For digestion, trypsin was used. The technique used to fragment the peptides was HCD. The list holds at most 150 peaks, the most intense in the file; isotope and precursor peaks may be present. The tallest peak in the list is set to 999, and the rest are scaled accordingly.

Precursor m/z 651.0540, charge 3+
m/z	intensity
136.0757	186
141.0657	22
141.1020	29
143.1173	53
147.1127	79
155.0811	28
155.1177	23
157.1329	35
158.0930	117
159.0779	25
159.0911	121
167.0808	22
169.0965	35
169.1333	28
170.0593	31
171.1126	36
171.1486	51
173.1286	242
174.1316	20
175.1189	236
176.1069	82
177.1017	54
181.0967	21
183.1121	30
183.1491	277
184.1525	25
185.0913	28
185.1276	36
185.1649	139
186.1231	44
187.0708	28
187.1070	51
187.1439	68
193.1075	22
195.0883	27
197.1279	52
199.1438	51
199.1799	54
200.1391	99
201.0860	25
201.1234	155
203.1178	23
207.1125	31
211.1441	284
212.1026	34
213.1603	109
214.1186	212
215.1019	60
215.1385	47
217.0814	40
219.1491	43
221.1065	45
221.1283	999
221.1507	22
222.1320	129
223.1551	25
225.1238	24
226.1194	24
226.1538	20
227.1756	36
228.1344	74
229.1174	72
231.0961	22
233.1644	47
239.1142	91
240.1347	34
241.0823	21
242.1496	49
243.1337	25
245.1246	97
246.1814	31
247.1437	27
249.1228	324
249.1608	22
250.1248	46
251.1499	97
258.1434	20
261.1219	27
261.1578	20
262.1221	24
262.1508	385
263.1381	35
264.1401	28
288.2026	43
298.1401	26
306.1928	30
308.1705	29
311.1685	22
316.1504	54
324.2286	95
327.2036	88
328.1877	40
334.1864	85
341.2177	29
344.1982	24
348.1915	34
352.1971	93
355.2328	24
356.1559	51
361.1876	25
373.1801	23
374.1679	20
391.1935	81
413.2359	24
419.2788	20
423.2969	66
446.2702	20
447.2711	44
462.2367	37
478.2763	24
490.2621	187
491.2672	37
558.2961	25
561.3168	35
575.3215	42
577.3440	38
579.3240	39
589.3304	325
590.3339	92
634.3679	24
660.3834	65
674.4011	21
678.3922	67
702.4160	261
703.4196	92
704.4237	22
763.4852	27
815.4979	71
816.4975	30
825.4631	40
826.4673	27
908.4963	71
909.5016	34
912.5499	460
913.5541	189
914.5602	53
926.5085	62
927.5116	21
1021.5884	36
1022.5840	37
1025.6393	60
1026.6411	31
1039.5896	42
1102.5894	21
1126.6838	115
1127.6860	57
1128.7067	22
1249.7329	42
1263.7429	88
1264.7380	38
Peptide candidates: {"TFVNILHTIPLIVVESR": "secure"}
Modified residues: none
Elemental formula: C91H151N23O24
Error: +5.1 ppm
Matched intensity: 74%
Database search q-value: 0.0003
Observed mass: 1950.140 Da
Stretches of unproven order: T1-F2
Annotated peaks:
* 175.12 = y1
* 262.15 = y2
* 391.19 = y3
* 490.26 = y4
* 589.33 = y5
* 702.42 = y6
* 815.50 = y7
* 912.55 = y8
* 1025.64 = y9
* 1126.68 = y10
* 1263.74 = y11
* 249.12 = b2
* 348.19 = b3
* 462.24 = b4
* 575.32 = b5
* 825.46 = b7
* 413.24 = b7++
* 926.51 = b8
* 1039.59 = b9
* 1249.73 = b11
* 158.09 = y1-NH3
* 245.12 = y2-NH3
* 373.18 = y3-H2O
* 374.17 = y3-NH3
* 558.30 = b5-NH3
* 908.50 = b8-H2O
* 1021.59 = b9-H2O
* 221.13 = a2
* 171.15 = internal VV-CO
* 183.15 = internal IP-CO
* 185.16 = internal IV-CO
* 186.12 = internal VN-CO
* 187.14 = internal TI-CO
* 197.13 = internal TI-H2O
* 199.14 = internal VV
* 199.18 = internal IL-CO
* 200.14 = internal NI-CO
* 201.12 = internal VE-CO
* 211.14 = internal IP
* 213.16 = internal IV
* 214.12 = internal VN
* 215.14 = internal TI
* 217.08 = internal ES
* 219.15 = internal FV-CO
* 223.16 = internal LH-CO
* 227.18 = internal IL
* 228.13 = internal NI
* 229.12 = internal VE
* 239.11 = internal HT
* 247.14 = internal FV
* 251.15 = internal LH
* 298.14 = internal VES-H2O
* 316.15 = internal VES
* 324.23 = internal IPL
* 327.20 = internal VNI
* 328.19 = internal VVE
* 334.19 = internal LHT-H2O
* 341.22 = internal NIL
* 352.20 = internal LHT
* 361.19 = internal FVN
* 423.30 = internal PLIV
* 478.28 = internal NILH
* 184.15 = internal IP-CO isotope
* 222.13 = a2 isotope
* 250.12 = b2 isotope
* 491.27 = y4 isotope
* 590.33 = y5 isotope
* 703.42 = y6 isotope
* 704.42 = y6 2nd isotope
* 816.50 = y7 isotope
* 826.47 = b7 isotope
* 909.50 = b8-H2O isotope
* 913.55 = y8 isotope
* 914.56 = y8 2nd isotope
* 927.51 = b8 isotope
* 1022.58 = b9-H2O isotope
* 1026.64 = y9 isotope
* 1127.69 = y10 isotope
* 1264.74 = y11 isotope